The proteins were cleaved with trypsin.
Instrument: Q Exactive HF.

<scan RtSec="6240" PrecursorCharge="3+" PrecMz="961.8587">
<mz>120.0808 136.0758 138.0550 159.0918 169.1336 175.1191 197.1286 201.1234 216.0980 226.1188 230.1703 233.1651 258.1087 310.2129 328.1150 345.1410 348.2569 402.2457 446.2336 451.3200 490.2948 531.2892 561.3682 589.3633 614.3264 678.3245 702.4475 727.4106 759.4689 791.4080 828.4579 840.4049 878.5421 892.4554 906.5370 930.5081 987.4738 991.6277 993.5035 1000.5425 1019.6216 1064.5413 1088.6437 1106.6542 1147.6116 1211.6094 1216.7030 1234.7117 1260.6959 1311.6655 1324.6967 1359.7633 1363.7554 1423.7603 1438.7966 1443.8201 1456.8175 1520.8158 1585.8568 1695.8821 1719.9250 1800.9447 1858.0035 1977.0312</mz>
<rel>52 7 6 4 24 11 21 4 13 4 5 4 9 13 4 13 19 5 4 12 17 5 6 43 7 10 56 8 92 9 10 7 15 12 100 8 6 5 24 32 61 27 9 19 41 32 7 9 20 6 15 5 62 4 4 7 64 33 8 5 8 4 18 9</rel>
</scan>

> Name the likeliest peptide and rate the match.
(+304.21)-GQVIGFISQEPVLFATTIM(+15.99)ENIR
Match confidence: 99%
Other candidates: none in contention

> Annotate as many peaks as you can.
y1 at 175.1191, y3 at 402.2457, y4 at 531.2892, y5 at 678.3245, y6 at 791.4080, y7 at 892.4554, y8 at 993.5035, y9 at 1064.5413, y10 at 1211.6094, y11 at 1324.6967, y12 at 1423.7603, y13 at 1520.8158, b2 at 490.2948, b3 at 589.3633, b4 at 702.4475, b5 at 759.4689, b6 at 906.5370, b7 at 1019.6216, b8 at 1106.6542, b9 at 1234.7117, b10 at 1363.7554, y5-CH4SO at 614.3264, y6-CH4SO at 727.4106, y7-CH4SO at 828.4579, y9-CH4SO at 1000.5425, y10-CH4SO at 1147.6116, y11-CH4SO at 1260.6959, y12-CH4SO at 1359.7633, y13-CH4SO at 1456.8175, y14-CH4SO at 1585.8568, y16-CH4SO at 1800.9447, b8-H2O at 1088.6437, b9-H2O at 1216.7030, a3 at 561.3682, a6 at 878.5421, a7 at 991.6277, internal-PV-CO at 169.1336, internal-PV at 197.1286, internal-IS at 201.1234, internal-SQ at 216.0980, internal-QE at 258.1087, internal-PVL at 310.2129, internal-SQE at 345.1410, F immonium at 120.0808

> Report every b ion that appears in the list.
b2, b3, b4, b5, b6, b7, b8, b9 and b10.

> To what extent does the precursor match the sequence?
Calc. m/z 961.8585, error +0.2 ppm.

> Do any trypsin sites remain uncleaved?
Zero.